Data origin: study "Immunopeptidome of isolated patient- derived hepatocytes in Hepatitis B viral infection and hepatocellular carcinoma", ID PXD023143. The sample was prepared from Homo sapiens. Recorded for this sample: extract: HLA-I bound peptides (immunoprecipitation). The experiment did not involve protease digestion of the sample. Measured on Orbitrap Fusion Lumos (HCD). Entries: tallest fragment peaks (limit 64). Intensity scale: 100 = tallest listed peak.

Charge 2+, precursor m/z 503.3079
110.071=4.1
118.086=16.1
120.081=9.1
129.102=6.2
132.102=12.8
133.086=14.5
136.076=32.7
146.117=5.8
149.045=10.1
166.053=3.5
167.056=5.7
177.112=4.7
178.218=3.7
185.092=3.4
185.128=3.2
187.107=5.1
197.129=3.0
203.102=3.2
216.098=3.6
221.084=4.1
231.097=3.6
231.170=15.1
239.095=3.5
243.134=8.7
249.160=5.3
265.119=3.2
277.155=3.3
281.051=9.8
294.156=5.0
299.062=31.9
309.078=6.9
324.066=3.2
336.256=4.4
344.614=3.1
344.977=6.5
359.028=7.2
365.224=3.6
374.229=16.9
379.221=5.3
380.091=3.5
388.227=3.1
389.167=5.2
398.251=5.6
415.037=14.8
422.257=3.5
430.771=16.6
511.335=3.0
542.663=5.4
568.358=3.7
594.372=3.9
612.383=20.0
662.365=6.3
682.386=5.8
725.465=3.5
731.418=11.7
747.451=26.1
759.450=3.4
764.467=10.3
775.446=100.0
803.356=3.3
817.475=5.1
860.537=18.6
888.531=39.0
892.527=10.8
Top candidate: IQRLTYLV (98%)
PTMs: none
Precursor error: -0.6 ppm
Intensity explained: 51%
Cleavages seen: 7 of 7
Source protein: NFX1-type zinc finger-containing protein 1 (ZNFX1, Q9P2E3)
Organism: Homo sapiens
Precursor neutral mass: 1004.601 Da
Peak identities: b6 775.446; b7 888.531; Imm-Y 136.076; a6 747.451; b5 612.383; a7 860.537; y1 118.086; y2 231.170; y7 892.527; y6 764.467; b3 398.251; int(YL-28) 249.160; b6-18^2+ 379.221; b5-18 594.372; int(YL) 277.155; int(TY) 265.119; b6^2+ 388.227; b4 511.335